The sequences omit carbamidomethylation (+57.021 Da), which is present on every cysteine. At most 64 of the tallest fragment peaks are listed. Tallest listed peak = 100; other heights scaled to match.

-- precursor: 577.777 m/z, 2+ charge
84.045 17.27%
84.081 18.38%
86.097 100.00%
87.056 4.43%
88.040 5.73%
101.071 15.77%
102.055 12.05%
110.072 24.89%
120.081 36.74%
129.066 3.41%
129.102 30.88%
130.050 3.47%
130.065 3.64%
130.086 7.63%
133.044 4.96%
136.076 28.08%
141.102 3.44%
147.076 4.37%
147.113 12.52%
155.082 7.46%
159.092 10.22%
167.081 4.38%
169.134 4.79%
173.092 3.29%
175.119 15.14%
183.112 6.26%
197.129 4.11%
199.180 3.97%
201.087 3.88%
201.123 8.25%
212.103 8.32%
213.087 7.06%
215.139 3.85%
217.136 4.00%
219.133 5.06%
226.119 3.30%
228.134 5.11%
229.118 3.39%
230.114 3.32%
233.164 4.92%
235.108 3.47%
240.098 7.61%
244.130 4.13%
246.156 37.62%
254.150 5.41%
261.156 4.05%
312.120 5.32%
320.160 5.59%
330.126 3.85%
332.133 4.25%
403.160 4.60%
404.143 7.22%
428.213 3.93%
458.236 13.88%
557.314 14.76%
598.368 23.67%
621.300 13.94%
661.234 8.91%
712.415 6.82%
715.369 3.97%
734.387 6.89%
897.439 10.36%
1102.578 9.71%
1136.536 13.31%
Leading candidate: QEYLYPDAR, probability 0.99
Modifications: none; Chemical formula: C52H75N13O17; Calculated mass: 1153.5404 Da; Bond coverage: 6 of 8; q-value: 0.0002; Protein match: Calcium uniporter protein (NEMVEDRAFT_v1g227549, A7SWC7); Position in protein: 261-269; Order taken from the database: Q1-E2, P6-D7
What each peak is:
mz,ion
175.119,y1 +R
246.156,y2 +A
458.236,y4 +PD
621.300,y5 +Y
734.387,y6 +L
897.439,y7 +Y
240.098,b2-H2O
403.160,b3-H2O
404.143,b3-NH3
101.071,a1
230.114,a2
84.045,imm(E-H2O)
86.097,imm(L/I)
88.040,imm(D)
102.055,imm(E)
136.076,imm(Y)

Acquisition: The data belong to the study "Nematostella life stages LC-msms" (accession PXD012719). Organism: Nematostella vectensis. Digest: trypsin. Spectra were acquired on Q Exactive. The software merged each recognised isotope cluster into one peak at charge 1.